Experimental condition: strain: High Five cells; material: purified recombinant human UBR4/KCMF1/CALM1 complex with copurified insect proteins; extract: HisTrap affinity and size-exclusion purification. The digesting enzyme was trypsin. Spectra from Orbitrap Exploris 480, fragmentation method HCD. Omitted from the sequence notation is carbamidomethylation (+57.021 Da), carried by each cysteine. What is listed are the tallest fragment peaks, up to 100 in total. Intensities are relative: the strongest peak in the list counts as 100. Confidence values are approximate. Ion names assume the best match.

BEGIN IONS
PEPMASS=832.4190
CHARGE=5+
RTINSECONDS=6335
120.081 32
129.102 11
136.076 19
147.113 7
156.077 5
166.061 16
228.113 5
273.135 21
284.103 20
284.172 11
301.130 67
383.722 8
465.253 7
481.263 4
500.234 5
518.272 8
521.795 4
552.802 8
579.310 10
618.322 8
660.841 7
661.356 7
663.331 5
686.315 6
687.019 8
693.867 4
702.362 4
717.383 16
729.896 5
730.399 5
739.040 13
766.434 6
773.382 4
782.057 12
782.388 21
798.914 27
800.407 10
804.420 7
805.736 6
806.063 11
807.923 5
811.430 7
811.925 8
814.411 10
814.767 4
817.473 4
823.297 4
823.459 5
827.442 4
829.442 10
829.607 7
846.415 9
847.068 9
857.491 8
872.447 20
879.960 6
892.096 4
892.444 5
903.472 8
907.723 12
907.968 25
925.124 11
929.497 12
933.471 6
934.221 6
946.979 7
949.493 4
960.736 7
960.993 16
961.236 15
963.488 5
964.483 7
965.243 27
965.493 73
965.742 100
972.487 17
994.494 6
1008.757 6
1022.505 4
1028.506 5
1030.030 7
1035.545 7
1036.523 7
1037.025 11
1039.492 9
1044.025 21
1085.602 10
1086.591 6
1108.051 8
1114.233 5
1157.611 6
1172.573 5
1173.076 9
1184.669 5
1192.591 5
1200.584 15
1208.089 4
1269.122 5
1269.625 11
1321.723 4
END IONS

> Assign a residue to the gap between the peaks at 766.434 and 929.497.
It works out to 163.063, which fits tyrosine (Y) (residue mass 163.063).

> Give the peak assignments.
120.081 (imm. F), 129.102 (y1-18), 136.076 (imm. Y), 147.113 (y1), 273.135 (a2), 284.172 (y2), 301.130 (b2), 383.722 (b6^2), 465.253 (b7^2), 518.272 (y4), 521.795 (b8^2), 552.802 (y9^2), 579.310 (b9^2), 660.841 (y11^2), 663.331 (b17^3), 717.383 (y12^2), 739.040 (b19^3), 766.434 (b6), 782.057 (b20^3), 782.388 (b20^3 M+1), 798.914 (y13^2), 805.736 (b21^3), 806.063 (b21^3 M+1), 811.430 (b13^2), 811.925 (b13^2 M+1), 846.415 (y22^3), 872.447 (y14^2), 879.960 (b14^2), 892.096 (y23^3), 907.968 (y15^2), 925.124 (y24^3), 929.497 (b7), 963.488 (y16-18^2), 972.487 (y16^2), 994.494 (b17^2), 1036.523 (y17^2), 1037.025 (y17^2 M+1), 1039.492 (y27^3), 1044.025 (b18^2), 1086.591 (y9-18), 1108.051 (b19^2), 1157.611 (b9), 1172.573 (b20^2), 1173.076 (b20^2 M+1), 1200.584 (y21^2), 1208.089 (b21^2), 1269.122 (y22^2), 1269.625 (y22^2 M+1)

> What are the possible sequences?
YHPRVLYIDIDVHHGDGVQEAFYLTDRVMTVSFHK (prob. 0.99)

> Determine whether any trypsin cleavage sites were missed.
2, after R4 and R27.

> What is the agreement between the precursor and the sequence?
m/z (calc) = 832.4189; error = +0.1 ppm.